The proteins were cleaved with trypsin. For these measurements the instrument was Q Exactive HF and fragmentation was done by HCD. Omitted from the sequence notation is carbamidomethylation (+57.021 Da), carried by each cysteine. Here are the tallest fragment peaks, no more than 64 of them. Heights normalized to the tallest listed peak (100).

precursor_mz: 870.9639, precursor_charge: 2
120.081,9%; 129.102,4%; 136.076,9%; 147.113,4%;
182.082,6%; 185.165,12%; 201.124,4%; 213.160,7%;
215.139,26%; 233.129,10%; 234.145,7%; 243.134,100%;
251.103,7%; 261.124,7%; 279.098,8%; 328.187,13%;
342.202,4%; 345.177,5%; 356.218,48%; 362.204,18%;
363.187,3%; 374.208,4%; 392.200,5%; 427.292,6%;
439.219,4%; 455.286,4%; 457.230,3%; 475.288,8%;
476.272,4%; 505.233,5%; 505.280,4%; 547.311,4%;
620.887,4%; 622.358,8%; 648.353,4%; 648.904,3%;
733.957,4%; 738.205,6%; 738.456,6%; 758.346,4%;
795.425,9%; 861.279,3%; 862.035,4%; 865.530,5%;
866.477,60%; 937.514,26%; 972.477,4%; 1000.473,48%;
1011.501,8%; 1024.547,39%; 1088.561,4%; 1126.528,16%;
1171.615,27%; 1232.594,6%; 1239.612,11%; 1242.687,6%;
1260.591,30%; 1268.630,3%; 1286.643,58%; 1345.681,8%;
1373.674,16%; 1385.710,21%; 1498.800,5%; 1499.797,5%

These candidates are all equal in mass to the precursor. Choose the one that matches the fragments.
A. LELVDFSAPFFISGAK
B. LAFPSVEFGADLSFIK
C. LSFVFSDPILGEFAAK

A: LELVDFSAPFFISGAK.

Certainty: 0.99
Fragment ions: 243.134 = b2, 866.477 = y8, 1286.643 = y12, 356.218 = b3, 1024.547 = y10, 1171.615 = y11, 215.139 = a2, 937.514 = y9, 1385.710 = y13, 362.204 = y4, 328.187 = internal LVD, 185.165 = internal LV-CO, 120.081 = imm F, 475.288 = y5, 622.358 = y6, 213.160 = internal LV, 427.292 = a4, 392.200 = internal PFF, 1499.797 = y14 iso1, 1498.800 = y14, 345.177 = y4-NH3, 455.286 = b4, 147.113 = y1, 505.280 = internal PFFI, 342.202 = internal ELV, 129.102 = y1-H2O, 201.124 = y2-NH3, 457.230 = internal ELVD, 1268.630 = y12-H2O